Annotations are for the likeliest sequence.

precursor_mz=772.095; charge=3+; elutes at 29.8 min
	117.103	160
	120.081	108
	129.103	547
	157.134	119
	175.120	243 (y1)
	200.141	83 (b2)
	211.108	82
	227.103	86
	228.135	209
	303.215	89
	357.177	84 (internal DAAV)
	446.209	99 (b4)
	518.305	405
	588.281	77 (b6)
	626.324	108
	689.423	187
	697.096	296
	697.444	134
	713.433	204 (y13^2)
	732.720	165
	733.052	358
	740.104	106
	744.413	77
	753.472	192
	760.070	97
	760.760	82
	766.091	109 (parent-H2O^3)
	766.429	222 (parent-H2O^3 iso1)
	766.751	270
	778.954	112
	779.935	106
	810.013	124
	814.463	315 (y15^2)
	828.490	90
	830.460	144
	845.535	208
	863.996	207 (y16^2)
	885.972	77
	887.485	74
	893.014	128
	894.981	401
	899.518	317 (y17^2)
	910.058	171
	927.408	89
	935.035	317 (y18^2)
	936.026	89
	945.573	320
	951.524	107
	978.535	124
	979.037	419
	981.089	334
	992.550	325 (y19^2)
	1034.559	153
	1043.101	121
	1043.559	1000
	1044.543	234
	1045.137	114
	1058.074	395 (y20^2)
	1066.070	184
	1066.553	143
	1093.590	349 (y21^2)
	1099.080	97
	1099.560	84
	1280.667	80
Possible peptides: {"KAMDAAVSDLATITGQRPVITR": "90%"}
Modifications: none
Elemental formula: C98H172N30O32S
Matched intensity: 27%
Bonds covered: 9 of 21
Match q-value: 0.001
Protein: Large ribosomal subunit protein uL5 (rplE, A0A1M6G908)
Protein positions: 48-69
Neutral mass: 2313.263 Da
Termini: one end was not made by the enzyme
Order taken from the database: S8-D9, L10-T21

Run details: In terms of species, the sample is from Desulfofundulus sp. TPOSR. Sample conditions: strain: TPOSR (DSM 110707); genome: GCF_011393055.1; material: cells; treatment: lactate (20 mM) as electron donor; time: mid-exponential phase. The sample was digested using trypsin. The spectra come from Orbitrap Exploris 480, and fragmentation was by HCD.